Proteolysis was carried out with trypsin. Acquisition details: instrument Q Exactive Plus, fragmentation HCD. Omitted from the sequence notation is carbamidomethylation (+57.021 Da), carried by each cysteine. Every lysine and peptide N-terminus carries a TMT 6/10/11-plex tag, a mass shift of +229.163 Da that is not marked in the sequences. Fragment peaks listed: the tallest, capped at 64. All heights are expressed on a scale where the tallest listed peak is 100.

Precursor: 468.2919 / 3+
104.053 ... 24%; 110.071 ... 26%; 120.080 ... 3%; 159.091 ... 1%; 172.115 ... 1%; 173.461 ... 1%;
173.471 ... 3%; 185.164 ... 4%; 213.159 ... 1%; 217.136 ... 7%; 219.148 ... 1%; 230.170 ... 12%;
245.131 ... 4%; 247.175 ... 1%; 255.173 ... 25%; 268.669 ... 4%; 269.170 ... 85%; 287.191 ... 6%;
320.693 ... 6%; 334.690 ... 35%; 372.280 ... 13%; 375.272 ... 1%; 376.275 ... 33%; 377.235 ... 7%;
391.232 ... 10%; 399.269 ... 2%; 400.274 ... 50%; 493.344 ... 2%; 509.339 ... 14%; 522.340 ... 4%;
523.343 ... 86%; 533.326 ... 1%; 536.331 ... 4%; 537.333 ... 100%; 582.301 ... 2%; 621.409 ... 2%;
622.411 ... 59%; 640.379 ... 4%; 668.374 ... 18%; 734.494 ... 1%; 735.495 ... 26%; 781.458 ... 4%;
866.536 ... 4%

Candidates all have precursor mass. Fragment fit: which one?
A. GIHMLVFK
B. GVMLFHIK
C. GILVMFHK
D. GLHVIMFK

Answer: A
Compare the matched b and y ions: 13 for A, 2 for B, 3 for C and 7 for D.

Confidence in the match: near certain, 99%
Ion assignments:
Imm-M 104.053
Imm-H 110.071
Imm-F 120.080
int(LV-CO) 185.164
int(LV) 213.159
int(ML-CO) 217.136
cleaved tag 230.170
int(ML) 245.131
b3^2 269.170
b1 287.191
b4^2 334.690
a2 372.280
y1 376.275
b5^2 391.232
b2 400.274
a3 509.339
y2 523.343
b3 537.333
y3 622.411
a4 640.379
b4 668.374
y4 735.495
b5 781.458
y5 866.536